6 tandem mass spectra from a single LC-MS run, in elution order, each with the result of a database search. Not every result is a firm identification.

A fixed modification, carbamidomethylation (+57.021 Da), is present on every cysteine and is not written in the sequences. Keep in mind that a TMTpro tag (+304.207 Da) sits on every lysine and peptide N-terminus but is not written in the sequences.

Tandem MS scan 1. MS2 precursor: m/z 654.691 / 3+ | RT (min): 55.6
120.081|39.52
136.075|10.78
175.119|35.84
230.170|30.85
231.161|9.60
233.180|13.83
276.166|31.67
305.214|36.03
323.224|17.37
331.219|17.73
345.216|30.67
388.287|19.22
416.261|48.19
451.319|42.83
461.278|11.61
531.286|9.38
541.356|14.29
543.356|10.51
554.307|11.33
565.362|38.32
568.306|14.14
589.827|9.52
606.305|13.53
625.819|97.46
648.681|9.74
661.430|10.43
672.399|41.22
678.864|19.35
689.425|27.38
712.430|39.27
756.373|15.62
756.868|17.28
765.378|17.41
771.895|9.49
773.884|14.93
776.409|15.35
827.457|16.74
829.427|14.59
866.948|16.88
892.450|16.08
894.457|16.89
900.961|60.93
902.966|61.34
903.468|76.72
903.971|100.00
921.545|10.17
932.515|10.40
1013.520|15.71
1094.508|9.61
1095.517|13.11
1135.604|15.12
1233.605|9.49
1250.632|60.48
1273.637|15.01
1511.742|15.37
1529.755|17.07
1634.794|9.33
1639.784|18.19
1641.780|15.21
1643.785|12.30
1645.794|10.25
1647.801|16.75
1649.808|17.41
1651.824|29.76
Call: RVEPYGEN[Deamidated]FNK
Assignment confidence: 0.99
Ion assignments: 120.081 -> F immonium | 136.075 -> Y immonium | 231.161 -> b_1++ | 305.214 -> intact tag | 345.216 -> b_3++ | 451.319 -> y_1+ | 543.356 -> b_2-NH3+ | 565.362 -> y_2+ | 568.306 -> b_7++ | 625.819 -> b_8++ | 648.681 -> p-H2O+++ | 661.430 -> a_3+ | 672.399 -> b_3-NH3+ | 689.425 -> b_3+ | 712.430 -> y_3+ | 756.373 -> b_10++ | 756.868 -> b_10++ isotope | 827.457 -> y_4+ | 932.515 -> b_5-NH3+ | 1013.520 -> y_6+ | 1135.604 -> b_7+ | 1233.605 -> b_8-NH3+ | 1250.632 -> b_8+ | 1273.637 -> y_8+ | 1511.742 -> b_10+

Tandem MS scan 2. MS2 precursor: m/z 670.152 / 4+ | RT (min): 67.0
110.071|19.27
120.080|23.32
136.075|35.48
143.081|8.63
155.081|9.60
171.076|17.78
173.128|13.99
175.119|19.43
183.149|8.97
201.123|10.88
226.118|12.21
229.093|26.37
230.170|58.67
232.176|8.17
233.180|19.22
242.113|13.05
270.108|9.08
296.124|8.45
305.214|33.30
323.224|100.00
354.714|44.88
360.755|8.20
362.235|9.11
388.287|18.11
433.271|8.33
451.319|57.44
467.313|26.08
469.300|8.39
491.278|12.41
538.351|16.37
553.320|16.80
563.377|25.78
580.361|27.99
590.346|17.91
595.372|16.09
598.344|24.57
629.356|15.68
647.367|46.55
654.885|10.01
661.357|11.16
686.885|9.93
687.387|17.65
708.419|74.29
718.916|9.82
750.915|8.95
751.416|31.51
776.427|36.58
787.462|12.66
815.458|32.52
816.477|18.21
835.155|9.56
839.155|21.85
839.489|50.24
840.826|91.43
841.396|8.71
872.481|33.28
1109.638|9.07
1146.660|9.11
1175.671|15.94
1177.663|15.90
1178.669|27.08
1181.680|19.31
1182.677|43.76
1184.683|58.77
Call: KAEEELQDIKEK selected as M+1
Assignment confidence: 0.99
Ion assignments: 305.214 -> intact tag | 451.319 -> y_1+ | 469.300 -> b_3++ | 563.377 -> y_4++ | 580.361 -> y_2+ | 598.344 -> b_5++ | 647.367 -> y_11+++ | 654.885 -> b_6++ | 718.916 -> b_7++ | 776.427 -> b_8++ | 1177.663 -> b_5-H2O+ | 1178.669 -> b_5-H2O+ isotope

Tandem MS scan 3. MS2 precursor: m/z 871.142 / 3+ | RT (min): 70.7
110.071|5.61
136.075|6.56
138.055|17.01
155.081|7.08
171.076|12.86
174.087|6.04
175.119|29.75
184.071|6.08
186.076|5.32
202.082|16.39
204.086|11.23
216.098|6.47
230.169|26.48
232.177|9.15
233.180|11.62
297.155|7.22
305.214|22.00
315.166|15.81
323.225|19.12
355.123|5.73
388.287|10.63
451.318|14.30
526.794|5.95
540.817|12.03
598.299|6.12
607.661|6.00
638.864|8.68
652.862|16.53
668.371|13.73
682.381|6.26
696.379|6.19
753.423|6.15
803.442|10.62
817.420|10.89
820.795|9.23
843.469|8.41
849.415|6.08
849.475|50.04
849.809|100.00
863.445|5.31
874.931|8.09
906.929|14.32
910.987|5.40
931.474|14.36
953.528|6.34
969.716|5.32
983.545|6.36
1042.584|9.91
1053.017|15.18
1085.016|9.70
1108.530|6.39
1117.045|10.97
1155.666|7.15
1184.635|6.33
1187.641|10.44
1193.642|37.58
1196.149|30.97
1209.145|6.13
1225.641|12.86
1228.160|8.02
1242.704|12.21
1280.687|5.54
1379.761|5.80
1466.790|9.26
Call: NNKDSHSLTTNIM[Oxidation]EILR selected as M+1
Assignment confidence: 0.75
Ion assignments: 110.071 -> H immonium | 175.119 -> y_1+ | 305.214 -> intact tag | 540.817 -> b_4++ | 652.862 -> b_6++ | 696.379 -> b_7++ | 803.442 -> b_9++ | 849.475 -> p-CH4SO+++ | 849.809 -> p-CH4SO+++ isotope | 910.987 -> b_11++ | 1042.584 -> y_9-CH4SO+ | 1155.666 -> y_10-CH4SO+ | 1242.704 -> y_11-CH4SO+ | 1379.761 -> y_12-CH4SO+ | 1466.790 -> y_13-CH4SO+

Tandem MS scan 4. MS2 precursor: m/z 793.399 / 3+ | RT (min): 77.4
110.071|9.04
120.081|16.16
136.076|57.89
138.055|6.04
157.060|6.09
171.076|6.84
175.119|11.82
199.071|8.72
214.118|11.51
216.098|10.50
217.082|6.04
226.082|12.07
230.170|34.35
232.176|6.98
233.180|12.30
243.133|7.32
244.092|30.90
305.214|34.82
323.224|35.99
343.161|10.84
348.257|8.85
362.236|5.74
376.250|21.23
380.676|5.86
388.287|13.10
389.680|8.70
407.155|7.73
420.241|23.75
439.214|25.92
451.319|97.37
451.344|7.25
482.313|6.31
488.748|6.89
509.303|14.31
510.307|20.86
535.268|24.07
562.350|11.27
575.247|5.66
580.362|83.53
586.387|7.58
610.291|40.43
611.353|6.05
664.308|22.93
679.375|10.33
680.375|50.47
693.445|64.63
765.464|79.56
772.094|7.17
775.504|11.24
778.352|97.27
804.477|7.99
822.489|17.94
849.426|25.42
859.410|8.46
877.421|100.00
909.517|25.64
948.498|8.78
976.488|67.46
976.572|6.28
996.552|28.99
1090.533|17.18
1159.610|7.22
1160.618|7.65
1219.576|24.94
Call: DN[Deamidated]ENVVNEYSSELEK
Assignment confidence: 0.99
Ion assignments: 136.076 -> Y immonium | 199.071 -> int. SE-H2O | 214.118 -> int. NV | 216.098 -> int. EN-CO | 217.082 -> int. SE | 226.082 -> int. EN-H2O | 243.133 -> int. EL | 244.092 -> int. EN | 305.214 -> intact tag | 343.161 -> int. ENV | 407.155 -> int. NEY | 420.241 -> b_1+ | 451.319 -> y_1+ | 535.268 -> b_2+ | 562.350 -> y_2-H2O+ | 580.362 -> y_2+ | 664.308 -> b_3+ | 693.445 -> y_3+ | 778.352 -> b_4+ | 804.477 -> y_4-H2O+ | 822.489 -> y_4+ | 849.426 -> y_12-NH3++ | 859.410 -> b_5-H2O+ | 877.421 -> b_5+ | 909.517 -> y_5+ | 948.498 -> a_6+ | 976.488 -> b_6+ | 996.552 -> y_6+ | 1090.533 -> b_7+ | 1159.610 -> y_7+ | 1160.618 -> y_7+ isotope | 1219.576 -> b_8+

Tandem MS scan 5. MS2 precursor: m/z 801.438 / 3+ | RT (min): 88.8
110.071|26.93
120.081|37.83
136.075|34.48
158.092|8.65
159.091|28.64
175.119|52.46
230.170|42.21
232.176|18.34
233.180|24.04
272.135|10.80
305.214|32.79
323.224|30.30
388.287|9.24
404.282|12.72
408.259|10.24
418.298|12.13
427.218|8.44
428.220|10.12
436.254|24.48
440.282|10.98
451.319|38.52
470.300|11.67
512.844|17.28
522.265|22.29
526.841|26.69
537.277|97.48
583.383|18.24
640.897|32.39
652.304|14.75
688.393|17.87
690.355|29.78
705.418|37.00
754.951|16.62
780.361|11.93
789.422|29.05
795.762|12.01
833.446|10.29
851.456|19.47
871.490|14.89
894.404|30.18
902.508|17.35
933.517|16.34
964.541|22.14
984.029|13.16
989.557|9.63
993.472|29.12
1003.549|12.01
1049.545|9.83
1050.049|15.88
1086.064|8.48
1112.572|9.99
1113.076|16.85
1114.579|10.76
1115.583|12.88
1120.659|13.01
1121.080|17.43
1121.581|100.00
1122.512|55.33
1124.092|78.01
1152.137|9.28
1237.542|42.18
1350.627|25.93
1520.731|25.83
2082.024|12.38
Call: no reliable match

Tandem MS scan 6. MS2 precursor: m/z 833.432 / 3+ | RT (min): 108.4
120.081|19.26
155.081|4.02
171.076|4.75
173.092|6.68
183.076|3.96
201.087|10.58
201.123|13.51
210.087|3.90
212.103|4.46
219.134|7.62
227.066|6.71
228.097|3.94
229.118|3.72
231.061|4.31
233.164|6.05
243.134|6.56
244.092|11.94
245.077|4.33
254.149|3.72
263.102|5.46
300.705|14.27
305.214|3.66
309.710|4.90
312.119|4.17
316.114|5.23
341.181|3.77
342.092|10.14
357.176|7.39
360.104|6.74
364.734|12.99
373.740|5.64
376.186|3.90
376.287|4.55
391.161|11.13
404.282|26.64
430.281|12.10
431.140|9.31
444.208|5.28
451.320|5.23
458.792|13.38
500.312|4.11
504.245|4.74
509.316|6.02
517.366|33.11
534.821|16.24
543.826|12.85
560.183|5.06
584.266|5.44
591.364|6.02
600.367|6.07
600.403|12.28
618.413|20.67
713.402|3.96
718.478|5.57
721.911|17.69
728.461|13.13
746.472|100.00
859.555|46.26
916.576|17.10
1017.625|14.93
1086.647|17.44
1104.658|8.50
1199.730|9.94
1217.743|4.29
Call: VLTQIGTSIQDFIEAEDDLS
Assignment confidence: 0.99
Ion assignments: 120.081 -> F immonium | 173.092 -> int. EA-CO | 183.076 -> int. EA-H2O | 201.087 -> int. EA | 201.123 -> y_2-H2O+ | 219.134 -> y_2+ | 227.066 -> int. ED-H2O | 229.118 -> int. DL | 231.061 -> int. DD | 243.134 -> int. IE | 244.092 -> int. QD | 245.077 -> int. ED | 263.102 -> int. DF | 305.214 -> intact tag | 316.114 -> int. AED | 342.092 -> int. EDD-H2O | 357.176 -> int. IQD | 360.104 -> int. EDD | 376.186 -> int. DFI | 376.287 -> a_1+ | 391.161 -> int. QDF | 404.282 -> b_1+ | 431.140 -> int. AEDD | 444.208 -> int. SIQD | 504.245 -> int. IQDF | 517.366 -> b_2+ | 600.403 -> b_3-H2O+ | 618.413 -> b_3+ | 718.478 -> a_4+ | 728.461 -> b_4-H2O+ | 746.472 -> b_4+ | 859.555 -> b_5+ | 916.576 -> b_6+ | 1017.625 -> b_7+ | 1086.647 -> b_8-H2O+ | 1104.658 -> b_8+ | 1199.730 -> b_9-H2O+ | 1217.743 -> b_9+

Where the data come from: Sample organism: Homo sapiens. Proteolytic enzyme: trypsin. Mass spectrometer: Orbitrap Exploris 480. Fragmentation method: HCD.